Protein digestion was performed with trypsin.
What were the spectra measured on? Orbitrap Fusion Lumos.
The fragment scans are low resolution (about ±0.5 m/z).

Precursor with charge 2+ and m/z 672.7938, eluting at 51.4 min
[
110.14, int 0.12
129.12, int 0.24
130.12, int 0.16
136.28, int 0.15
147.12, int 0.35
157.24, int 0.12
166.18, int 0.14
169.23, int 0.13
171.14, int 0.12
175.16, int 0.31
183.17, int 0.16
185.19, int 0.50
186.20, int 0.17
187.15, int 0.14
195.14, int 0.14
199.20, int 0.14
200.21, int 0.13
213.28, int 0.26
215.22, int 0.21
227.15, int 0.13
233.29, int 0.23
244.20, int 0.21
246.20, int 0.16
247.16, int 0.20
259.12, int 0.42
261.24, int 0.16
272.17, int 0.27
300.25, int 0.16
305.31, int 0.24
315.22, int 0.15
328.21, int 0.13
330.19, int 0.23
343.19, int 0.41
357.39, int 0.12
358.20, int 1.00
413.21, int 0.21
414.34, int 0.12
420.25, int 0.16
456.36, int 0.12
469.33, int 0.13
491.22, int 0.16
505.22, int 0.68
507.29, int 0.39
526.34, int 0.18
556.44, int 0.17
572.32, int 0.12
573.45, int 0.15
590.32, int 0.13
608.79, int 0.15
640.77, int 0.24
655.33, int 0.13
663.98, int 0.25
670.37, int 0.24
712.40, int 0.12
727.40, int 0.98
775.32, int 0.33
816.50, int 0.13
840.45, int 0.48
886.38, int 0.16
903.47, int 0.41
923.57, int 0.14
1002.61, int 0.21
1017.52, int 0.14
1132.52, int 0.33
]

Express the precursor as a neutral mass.
Using (m/z − 1.00728) × 2, the mass is 1343.573 Da.

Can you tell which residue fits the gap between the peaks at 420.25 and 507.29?
The separation is 87.04, consistent with serine (S) at residue mass 87.03.

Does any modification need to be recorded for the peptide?
Yes. To be listed: cyclisation to pyroglutamate on the N-terminus, oxidation on M2 and oxidation on M4.

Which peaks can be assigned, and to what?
[(129.12, "y1-H2O"), (147.12, "y1"), (259.12, "b2"), (305.31, "y3"), (330.19, "a3"), (358.20, "b3"), (420.25, "y4"), (505.22, "b4"), (507.29, "y5"), (590.32, "a5"), (663.98, "prec-H2O²⁺"), (670.37, "y6"), (727.40, "y7"), (840.45, "y8")]

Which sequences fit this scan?
#1 (-17.03)-QM(+15.99)VM(+15.99)IGYSDSAK: 0.99

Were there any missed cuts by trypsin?
None were missed.

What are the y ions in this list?
y1, y3, y4, y5, y6, y7 and y8.

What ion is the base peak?
What appears at m/z 358.20 is b3, namely the first 3 residues (QMV), charge 1+.

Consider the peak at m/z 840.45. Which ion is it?
Assignment for m/z 840.45: y8, i.e. the last 8 residues (IGYSDSAK), charge 1+.